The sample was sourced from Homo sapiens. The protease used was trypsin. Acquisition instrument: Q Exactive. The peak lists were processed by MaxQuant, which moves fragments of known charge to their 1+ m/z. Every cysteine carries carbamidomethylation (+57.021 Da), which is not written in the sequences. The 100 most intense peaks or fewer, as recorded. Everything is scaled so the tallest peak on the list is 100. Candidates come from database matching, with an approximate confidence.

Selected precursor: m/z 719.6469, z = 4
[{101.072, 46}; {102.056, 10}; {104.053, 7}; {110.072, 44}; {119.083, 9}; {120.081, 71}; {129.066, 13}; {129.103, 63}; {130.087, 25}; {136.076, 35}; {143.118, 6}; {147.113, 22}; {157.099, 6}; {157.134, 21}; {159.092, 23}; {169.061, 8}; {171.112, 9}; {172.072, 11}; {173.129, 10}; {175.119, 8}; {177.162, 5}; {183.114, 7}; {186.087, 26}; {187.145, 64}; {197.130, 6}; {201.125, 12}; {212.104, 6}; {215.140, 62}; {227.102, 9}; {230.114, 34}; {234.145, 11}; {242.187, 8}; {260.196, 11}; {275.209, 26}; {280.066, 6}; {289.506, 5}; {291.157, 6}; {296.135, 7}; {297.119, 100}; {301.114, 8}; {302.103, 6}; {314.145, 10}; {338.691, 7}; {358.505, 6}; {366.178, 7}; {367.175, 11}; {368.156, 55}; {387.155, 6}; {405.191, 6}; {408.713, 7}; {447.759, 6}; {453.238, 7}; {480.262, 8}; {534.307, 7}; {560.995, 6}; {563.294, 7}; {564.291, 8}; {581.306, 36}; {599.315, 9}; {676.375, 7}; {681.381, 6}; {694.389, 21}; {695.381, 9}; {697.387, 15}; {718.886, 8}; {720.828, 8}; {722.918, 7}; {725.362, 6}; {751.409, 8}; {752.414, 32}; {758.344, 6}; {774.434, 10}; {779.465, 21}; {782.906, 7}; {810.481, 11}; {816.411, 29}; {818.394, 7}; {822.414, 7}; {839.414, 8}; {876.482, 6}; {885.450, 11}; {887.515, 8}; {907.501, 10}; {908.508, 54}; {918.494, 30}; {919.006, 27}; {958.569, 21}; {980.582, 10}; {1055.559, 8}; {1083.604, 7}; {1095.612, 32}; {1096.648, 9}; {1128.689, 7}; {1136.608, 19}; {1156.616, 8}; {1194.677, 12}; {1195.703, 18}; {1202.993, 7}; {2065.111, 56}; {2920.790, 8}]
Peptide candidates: {"QGQAITLVTQYDIHLVHAIEEQIKK": "secure, 99%"}
PTMs: none | Elemental formula: C129H211N35O39 | Error: -0.6 ppm | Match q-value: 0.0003 | Stretches of unproven order: Q1-G2, A4-T6, L7-V8, T9-Q10, Y11-D12, H14-L15, E20-I23
Assignments: y1 at 147.113, y2 at 275.209, y6 at 774.434, y7 at 887.515, y8 at 958.569, y9 at 1095.612, y10 at 1194.677, y12²⁺ at 722.918, y13²⁺ at 779.465, y15²⁺ at 918.494, y17 at 2065.111, b2 at 186.087, b3 at 314.145, b6 at 599.315, y1-H2O at 129.103, y1-NH3 at 130.087, b2-NH3 at 169.061, b3-H2O at 296.135, b3-NH3 at 297.119, b4-H2O at 367.175, b4-NH3 at 368.156, b5-H2O at 480.262, b6-H2O at 581.306, b7-H2O at 694.389, b7-NH3 at 695.381, a1 at 101.072, int. VT-CO at 173.129, int. VT-H2O at 183.114, int. IT-CO at 187.145, int. IT-H2O at 197.130, int. VT at 201.125, int. TQ-H2O at 212.104, int. IT at 215.140, int. TQ at 230.114, int. IK at 242.187, int. DIH at 366.178, imm(E) at 102.056, imm(H) at 110.072, imm(Y) at 136.076